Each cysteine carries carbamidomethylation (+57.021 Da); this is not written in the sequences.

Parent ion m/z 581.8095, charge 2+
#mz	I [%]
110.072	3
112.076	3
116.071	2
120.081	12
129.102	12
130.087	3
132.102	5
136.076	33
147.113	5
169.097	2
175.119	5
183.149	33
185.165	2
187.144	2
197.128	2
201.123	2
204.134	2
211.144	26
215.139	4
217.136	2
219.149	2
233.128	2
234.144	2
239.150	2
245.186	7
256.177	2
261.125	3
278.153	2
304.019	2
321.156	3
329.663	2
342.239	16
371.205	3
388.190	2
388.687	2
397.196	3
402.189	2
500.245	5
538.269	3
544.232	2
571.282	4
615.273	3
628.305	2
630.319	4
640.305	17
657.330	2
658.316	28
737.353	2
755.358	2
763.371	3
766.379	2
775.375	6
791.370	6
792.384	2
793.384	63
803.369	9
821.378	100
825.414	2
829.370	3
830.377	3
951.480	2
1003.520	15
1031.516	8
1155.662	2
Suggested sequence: VRDEASYPLL (0.99)
Modifications: none | Formula: C52H83N13O17 | Backbone bonds with an ion: 8 of 9 | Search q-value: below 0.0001 | From protein: Tetratricopeptide repeat protein (HCBAA847_0160, A0AAI8MKK9) | Protein positions: 355-364 | Taxon: Helicobacter cinaedi | Observed mass: 1161.604 Da
What each peak is: 132.102 y_1+ | 136.076 imm Y | 183.149 internal PL-CO | 211.144 internal PL | 233.128 internal YP-CO | 239.150 b_2-NH3+ | 245.186 y_2+ | 256.177 b_2+ | 261.125 internal YP | 329.663 b_6++ | 342.239 y_3+ | 371.205 b_3+ | 402.189 b_7-H2O++ | 500.245 b_4+ | 571.282 b_5+ | 630.319 a_6+ | 640.305 b_6-H2O+ | 658.316 b_6+ | 793.384 a_7+ | 803.369 b_7-H2O+ | 821.378 b_7+ | 1003.520 a_9+ | 1031.516 b_9+

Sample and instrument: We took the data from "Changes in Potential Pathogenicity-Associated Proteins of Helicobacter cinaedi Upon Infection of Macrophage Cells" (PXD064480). Biological source: Helicobacter cinaedi CCUG 18818 = ATCC BAA-847. Recorded for this sample: strain: ATCC BAA-847. Proteins were proteolysed with trypsin. The instrument was Q Exactive HF.